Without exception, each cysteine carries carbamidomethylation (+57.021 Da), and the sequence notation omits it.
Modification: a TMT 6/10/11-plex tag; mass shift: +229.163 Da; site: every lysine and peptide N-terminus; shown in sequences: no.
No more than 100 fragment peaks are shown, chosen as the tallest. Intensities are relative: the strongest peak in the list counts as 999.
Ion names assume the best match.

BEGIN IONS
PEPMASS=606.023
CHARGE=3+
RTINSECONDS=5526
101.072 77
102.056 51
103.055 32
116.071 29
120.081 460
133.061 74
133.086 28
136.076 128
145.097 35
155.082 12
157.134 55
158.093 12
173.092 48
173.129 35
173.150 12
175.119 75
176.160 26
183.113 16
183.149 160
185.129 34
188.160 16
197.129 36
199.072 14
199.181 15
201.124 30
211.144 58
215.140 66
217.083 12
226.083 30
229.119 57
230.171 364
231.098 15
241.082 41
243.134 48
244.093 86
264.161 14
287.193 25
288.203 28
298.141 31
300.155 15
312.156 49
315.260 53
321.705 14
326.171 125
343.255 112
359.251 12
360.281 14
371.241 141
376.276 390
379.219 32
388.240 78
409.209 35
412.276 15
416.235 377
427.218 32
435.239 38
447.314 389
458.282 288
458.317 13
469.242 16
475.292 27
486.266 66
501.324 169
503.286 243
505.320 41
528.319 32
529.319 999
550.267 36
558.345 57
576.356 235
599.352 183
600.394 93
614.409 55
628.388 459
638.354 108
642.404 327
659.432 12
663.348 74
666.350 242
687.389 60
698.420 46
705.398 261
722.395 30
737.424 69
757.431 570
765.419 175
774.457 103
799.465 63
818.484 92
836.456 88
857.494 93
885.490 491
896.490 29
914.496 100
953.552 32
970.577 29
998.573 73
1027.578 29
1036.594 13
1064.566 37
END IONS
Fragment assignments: 376.276 y1 | 447.314 y2 | 576.356 y3 | 705.398 y4 | 818.484 y5 | 343.255 b1 | 458.282 b2 | 529.319 b3 | 642.404 b4 | 757.431 b5 | 885.490 b6 | 998.573 b7 | 359.251 y1-NH3 | 558.345 y3-H2O | 687.389 y4-H2O | 315.260 a1 | 501.324 a3 | 614.409 a4 | 857.494 a6 | 970.577 a7 | 157.134 internal-AL-CO | 185.129 internal-AL | 201.124 internal-LD-CO | 215.140 internal-LE-CO | 229.119 internal-LD | 243.134 internal-LE | 244.093 internal-DQ | 300.155 internal-DAL | 101.072 immonium Q | 102.056 immonium E | 230.171 tag ion
Interpretation: LDALDQLLEEAK
Posterior probability: 0.99
Mods: only the fixed ones | Molecular formula: C75[13C]8H140N16[15N]2O26 | Cleavages seen: 11 of 11 | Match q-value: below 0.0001 | Organism: Mus musculus | Precursor neutral mass: 1815.047 Da | Order not shown by the fragments: none
Looks chimeric with: GELVPLDTVLDM[Oxidation]LR (3+), giving 175.119 y1 | 288.203 y2 | 416.235 b2 | 435.239 y3 | 550.267 y4 | 628.388 b4 | 663.348 y5 | 953.552 b7

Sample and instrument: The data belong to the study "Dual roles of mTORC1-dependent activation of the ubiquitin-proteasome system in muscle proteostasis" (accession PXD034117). The sample comes from Mus musculus. The sample was digested using trypsin. Spectra from Q Exactive HF.